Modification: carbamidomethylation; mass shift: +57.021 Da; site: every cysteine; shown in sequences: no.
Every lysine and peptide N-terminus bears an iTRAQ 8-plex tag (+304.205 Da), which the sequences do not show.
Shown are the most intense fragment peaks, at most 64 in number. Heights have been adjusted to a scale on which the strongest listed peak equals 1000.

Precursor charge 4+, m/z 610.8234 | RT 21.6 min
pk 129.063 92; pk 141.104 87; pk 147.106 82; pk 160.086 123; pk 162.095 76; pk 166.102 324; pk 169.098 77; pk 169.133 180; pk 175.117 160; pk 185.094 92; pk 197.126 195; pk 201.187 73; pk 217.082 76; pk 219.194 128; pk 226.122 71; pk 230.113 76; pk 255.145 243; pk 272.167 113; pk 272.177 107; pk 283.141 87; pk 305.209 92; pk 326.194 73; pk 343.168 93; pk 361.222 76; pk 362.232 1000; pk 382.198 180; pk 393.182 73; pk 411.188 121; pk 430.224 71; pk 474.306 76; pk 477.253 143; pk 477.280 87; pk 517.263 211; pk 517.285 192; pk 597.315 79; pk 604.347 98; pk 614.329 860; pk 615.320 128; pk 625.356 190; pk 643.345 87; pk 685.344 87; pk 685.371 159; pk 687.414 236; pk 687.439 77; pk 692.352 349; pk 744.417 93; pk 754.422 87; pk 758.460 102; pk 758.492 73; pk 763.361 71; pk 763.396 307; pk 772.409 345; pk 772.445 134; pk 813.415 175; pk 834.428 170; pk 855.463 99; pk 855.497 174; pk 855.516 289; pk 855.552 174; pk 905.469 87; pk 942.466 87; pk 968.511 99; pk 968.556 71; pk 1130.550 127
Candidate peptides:
  GPPSEPVLTQTSEQAPSSAPR (confident, 99%)
PTMs: only the fixed ones; Share of listed intensity explained: 40%; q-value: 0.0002; Organism: Felis catus; Neutral mass: 2439.264 Da; Residues whose order the peaks leave open: P2-E5, P6-V7, L8-Q10, T11-S12, S17-A19
Identified fragments:
362.232	b1
614.329	y6
772.409	b5
255.145	y2-NH3
517.263	y5
625.356	b4-H2O
813.415	y8
175.117	y1
685.371	y7
1130.550	y11
411.188	PPSE internal
272.167	y2
968.511	b7
744.417	a5
305.209	intact tag
942.466	y9

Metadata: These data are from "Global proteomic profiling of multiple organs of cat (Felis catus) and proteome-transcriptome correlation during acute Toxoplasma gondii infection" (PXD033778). organism=Felis catus. Sample details: time: 7 days post-infection. Digestion protease: trypsin. Acquired on TripleTOF 5600.